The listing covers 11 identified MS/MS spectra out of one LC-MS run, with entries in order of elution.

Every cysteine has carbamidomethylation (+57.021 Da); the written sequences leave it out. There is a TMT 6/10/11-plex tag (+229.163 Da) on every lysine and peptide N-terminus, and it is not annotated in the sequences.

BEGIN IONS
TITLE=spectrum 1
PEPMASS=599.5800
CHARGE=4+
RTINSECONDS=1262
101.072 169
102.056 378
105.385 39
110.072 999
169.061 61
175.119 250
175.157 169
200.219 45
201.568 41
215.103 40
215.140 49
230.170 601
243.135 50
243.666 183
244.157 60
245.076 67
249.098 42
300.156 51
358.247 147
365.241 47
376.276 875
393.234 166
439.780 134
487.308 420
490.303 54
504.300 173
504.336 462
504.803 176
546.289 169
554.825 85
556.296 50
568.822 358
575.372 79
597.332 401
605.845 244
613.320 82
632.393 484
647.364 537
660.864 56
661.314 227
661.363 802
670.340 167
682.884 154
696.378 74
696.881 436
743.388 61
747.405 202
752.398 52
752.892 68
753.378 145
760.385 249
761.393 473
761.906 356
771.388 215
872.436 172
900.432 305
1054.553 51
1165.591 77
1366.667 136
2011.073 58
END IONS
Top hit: QKYEEGQAELEGAQK - 99%
Peak assignments: y1 at 376.276 | y2 at 504.336 | y3 at 575.372 | y4 at 632.393 | b2^2+ at 358.247 | b3^2+ at 439.780 | b4^2+ at 504.300 | b5^2+ at 568.822 | b6^2+ at 597.332 | b7^2+ at 661.363 | b8^2+ at 696.881 | y2-17 at 487.308 | y2-17^2+ at 244.157 | b9-18^2+ at 752.398 | b9-17^2+ at 752.892 | int. EL-28 at 215.140 | int. EL at 243.135 | int. LEG at 300.156 | imm(Q) at 101.072 | imm(E) at 102.056 | tag ion at 230.170 | b4^2+ iso1 at 504.803

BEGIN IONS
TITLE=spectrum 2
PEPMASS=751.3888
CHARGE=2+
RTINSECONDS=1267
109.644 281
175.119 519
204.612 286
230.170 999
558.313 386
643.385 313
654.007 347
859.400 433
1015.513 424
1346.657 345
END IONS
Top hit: AADAEGDVAALNR - 90%
Taxon: Danio rerio
Peak assignments: y1 at 175.119 | y6 at 643.385 | y10 at 1015.513 | b4 at 558.313 | b7 at 859.400 | tag ion at 230.170

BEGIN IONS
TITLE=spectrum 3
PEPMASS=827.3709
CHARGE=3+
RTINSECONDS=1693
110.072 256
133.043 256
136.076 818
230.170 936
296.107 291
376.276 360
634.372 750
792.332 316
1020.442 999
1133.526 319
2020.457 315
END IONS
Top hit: CCNQLDICYETCGSNK - 90%
Taxon: Danio rerio
Peak assignments: y1 at 376.276 | y4 at 634.372 | b4 at 792.332 | b6 at 1020.442 | b7 at 1133.526 | imm(C(cam)) at 133.043 | imm(Y) at 136.076 | tag ion at 230.170

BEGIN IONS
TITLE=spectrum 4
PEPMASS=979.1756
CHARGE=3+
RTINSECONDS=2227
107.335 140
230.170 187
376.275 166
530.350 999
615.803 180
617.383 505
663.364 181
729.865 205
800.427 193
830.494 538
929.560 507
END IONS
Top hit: QGTFHSQQSLDYGSQLVGGVSPGK - 90%
Taxon: Danio rerio
Peak assignments: y1 at 376.275 | y3 at 530.350 | y4 at 617.383 | y7 at 830.494 | y8 at 929.560 | b4 at 663.364 | b5 at 800.427 | b9^2+ at 615.803 | b11^2+ at 729.865 | tag ion at 230.170

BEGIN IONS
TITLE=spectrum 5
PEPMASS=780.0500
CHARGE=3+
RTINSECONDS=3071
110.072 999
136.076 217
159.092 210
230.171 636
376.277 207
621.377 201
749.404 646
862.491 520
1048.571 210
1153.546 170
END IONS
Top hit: LYENLWHACGEDSTGK - 90%
Taxon: Danio rerio
Peak assignments: y1 at 376.277 | y4 at 621.377 | y9 at 1153.546 | b4 at 749.404 | b5 at 862.491 | b6 at 1048.571 | imm(H) at 110.072 | imm(Y) at 136.076 | imm(W) at 159.092 | tag ion at 230.171

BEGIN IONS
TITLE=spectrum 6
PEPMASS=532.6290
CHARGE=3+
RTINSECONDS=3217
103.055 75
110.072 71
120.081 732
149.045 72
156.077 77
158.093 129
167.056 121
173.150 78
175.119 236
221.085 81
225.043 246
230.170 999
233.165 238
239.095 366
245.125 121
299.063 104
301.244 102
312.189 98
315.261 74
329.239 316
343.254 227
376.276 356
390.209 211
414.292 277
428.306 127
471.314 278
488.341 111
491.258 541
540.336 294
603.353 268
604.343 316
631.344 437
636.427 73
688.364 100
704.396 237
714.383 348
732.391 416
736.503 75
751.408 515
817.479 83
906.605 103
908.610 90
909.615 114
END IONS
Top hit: LAGCTIFITGASR - 99%
Taxon: Danio rerio
Peak assignments: y1 at 175.119 | y4 at 390.209 | y5 at 491.258 | y6 at 604.343 | y7 at 751.408 | b1 at 343.254 | b2 at 414.292 | b3 at 471.314 | b4 at 631.344 | b5 at 732.391 | y1-17 at 158.093 | y2-17 at 245.125 | b5-18 at 714.383 | a1 at 315.261 | a4 at 603.353 | a5 at 704.396 | imm(F) at 120.081 | tag ion at 230.170

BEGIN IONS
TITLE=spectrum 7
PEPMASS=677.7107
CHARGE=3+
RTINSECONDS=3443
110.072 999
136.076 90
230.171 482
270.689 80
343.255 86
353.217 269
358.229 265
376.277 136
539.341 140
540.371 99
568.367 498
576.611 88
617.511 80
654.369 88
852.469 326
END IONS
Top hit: QPIHIFVDPTDYK - 99%
Taxon: Danio rerio
Peak assignments: y1 at 376.277 | y2 at 539.341 | y3 at 654.369 | y5 at 852.469 | b1 at 358.229 | b3 at 568.367 | b4^2+ at 353.217 | a3 at 540.371 | imm(H) at 110.072 | imm(Y) at 136.076 | tag ion at 230.171

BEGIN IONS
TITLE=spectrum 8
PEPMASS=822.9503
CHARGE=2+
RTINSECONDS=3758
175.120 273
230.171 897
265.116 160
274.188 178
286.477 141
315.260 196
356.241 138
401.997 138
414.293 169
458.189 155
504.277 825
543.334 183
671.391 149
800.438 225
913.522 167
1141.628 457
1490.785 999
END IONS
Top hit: LAEQELLDVTER - 99%
Taxon: Danio rerio
Peak assignments: y1 at 175.120 | y4 at 504.277 | b2 at 414.293 | b3 at 543.334 | b4 at 671.391 | b5 at 800.438 | b6 at 913.522 | b8 at 1141.628 | a1 at 315.260 | int. AEQE at 458.189 | tag ion at 230.171

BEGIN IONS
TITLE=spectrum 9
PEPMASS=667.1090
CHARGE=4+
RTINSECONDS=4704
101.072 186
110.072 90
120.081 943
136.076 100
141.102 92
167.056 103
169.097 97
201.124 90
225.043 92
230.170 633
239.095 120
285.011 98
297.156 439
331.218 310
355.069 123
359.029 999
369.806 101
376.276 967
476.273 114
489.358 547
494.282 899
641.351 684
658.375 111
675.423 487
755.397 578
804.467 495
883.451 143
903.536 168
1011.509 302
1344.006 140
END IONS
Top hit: TYFNQQVGADLPAQVEGELK - 99%
Taxon: Danio rerio
Peak assignments: y1 at 376.276 | y2 at 489.358 | y4 at 675.423 | y5 at 804.467 | y6 at 903.536 | b1 at 331.218 | b2 at 494.282 | b3 at 641.351 | b4 at 755.397 | b5 at 883.451 | b6 at 1011.509 | b2-18 at 476.273 | int. PA-28 at 141.102 | int. PA at 169.097 | int. PAQ at 297.156 | imm(Q) at 101.072 | imm(F) at 120.081 | imm(Y) at 136.076 | tag ion at 230.170

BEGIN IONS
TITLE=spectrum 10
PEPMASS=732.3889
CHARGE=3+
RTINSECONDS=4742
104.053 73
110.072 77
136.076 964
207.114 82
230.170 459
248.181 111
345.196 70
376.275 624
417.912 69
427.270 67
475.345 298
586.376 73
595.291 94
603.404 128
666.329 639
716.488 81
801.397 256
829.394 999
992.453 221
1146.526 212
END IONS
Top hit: DYSAYYATISDLQVK - 99%
Taxon: Danio rerio
Peak assignments: y1 at 376.275 | y2 at 475.345 | y3 at 603.404 | y4 at 716.488 | b1 at 345.196 | b3 at 595.291 | b4 at 666.329 | b5 at 829.394 | b6 at 992.453 | y3-17 at 586.376 | b8-18 at 1146.526 | a5 at 801.397 | imm(Y) at 136.076 | tag ion at 230.170

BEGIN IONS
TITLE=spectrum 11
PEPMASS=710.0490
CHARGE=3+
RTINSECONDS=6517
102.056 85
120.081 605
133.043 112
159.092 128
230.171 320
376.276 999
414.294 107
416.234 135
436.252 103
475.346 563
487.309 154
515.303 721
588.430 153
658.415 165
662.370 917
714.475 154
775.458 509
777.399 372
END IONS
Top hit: DVAFLVEDCDFLVK - 90%
Peak assignments: y1 at 376.276 | y2 at 475.346 | y3 at 588.430 | b3 at 515.303 | b4 at 662.370 | b5 at 775.458 | a3 at 487.309 | imm(E) at 102.056 | imm(F) at 120.081 | imm(C(cam)) at 133.043 | tag ion at 230.171

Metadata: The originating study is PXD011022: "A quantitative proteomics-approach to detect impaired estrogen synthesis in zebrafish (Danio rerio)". Species: Danio rerio. Sample conditions: material: liver; time: 21 days exposure. enzyme=trypsin. The instrument in this experiment was Q Exactive.